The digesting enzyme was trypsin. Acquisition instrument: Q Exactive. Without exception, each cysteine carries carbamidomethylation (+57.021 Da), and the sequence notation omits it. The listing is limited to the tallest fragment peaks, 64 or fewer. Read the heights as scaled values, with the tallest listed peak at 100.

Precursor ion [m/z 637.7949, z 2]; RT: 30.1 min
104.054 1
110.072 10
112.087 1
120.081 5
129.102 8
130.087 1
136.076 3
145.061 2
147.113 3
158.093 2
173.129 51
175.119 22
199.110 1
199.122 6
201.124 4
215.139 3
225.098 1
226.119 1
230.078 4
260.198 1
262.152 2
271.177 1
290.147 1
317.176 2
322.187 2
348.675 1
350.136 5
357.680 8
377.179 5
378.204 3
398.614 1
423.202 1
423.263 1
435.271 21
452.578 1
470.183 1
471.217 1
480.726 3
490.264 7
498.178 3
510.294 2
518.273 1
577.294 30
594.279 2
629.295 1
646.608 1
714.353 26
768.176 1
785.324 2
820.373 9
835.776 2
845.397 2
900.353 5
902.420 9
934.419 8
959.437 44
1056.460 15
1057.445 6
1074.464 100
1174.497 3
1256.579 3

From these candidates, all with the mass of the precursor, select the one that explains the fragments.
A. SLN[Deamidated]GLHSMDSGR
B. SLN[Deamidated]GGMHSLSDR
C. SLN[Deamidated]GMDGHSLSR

Which one? B, SLN[Deamidated]GGMHSLSDR. Matched fragment ions of the b and y series: 6 for A, 15 for B and 8 for C.

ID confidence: near certain
Peak identities:
  104.05 immonium M
  110.07 immonium H
  112.09 immonium R-17
  158.09 y1-17
  173.13 a2
  175.12 y1
  201.12 b2
  225.10 int(HS)
  230.08 int(N[Deamidated]GG)
  290.15 y2
  348.68 y6-18^2
  357.68 y6^2
  377.18 y3
  423.20 y7^2
  471.22 y9-18^2
  490.26 y4
  577.29 y5
  594.28 y11^2
  714.35 y6
  785.32 b8
  845.40 y7
  902.42 y8
  959.44 y9
  1056.46 y10-18
  1057.45 y10-17
  1074.46 y10